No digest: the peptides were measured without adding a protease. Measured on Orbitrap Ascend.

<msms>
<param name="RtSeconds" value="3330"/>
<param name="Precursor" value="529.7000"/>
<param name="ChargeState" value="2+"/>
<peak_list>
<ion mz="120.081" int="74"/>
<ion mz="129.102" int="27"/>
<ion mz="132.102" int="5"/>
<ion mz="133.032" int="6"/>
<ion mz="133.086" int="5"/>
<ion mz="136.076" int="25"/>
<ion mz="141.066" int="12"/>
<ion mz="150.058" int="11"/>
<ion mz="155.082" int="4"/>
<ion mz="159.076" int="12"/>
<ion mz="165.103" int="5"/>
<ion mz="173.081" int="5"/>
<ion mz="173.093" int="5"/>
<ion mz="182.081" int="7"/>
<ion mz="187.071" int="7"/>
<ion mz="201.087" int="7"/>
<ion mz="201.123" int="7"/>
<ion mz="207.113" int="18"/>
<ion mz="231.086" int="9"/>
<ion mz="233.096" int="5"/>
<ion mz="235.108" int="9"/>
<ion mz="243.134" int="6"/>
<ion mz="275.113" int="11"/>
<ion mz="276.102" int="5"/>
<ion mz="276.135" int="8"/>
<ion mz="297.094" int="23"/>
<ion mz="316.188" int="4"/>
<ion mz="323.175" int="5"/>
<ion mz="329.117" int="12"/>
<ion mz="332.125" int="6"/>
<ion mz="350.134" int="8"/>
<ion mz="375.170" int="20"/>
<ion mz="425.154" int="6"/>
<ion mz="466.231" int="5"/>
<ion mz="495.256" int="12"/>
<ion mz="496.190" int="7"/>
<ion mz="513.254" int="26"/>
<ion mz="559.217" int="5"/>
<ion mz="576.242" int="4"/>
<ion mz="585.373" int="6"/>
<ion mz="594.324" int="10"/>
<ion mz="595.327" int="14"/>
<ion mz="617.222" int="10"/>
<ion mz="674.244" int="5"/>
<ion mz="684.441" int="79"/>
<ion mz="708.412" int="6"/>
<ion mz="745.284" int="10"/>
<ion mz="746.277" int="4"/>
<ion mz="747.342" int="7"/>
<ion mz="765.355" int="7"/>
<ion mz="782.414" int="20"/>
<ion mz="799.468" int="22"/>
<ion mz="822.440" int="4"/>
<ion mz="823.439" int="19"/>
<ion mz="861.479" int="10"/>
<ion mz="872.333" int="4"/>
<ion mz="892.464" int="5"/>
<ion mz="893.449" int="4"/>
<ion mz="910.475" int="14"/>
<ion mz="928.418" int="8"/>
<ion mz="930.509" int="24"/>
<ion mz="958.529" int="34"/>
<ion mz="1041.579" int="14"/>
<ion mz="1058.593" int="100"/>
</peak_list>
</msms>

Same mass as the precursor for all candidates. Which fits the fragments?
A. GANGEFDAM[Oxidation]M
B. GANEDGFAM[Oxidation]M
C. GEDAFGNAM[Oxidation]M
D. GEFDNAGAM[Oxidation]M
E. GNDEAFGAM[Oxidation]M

Answer: D

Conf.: strong, 95%
Explained peaks:
m/z 150.058: y1
m/z 297.094: y2
m/z 425.154: y4
m/z 496.190: y5
m/z 872.333: y8
m/z 187.071: b2
m/z 233.096: y2-CH4SO
m/z 617.222: b6-NH3
m/z 674.244: b7-NH3
m/z 745.284: b8-NH3
m/z 159.076: a2
m/z 120.081: Imm-F
Likely interfering peptide: FSDIVKQGY, 2+, precursor 528.77. Ions: y1 182.081, b2 235.108, b3 350.134, y4 495.256, y5 594.324, y7 822.440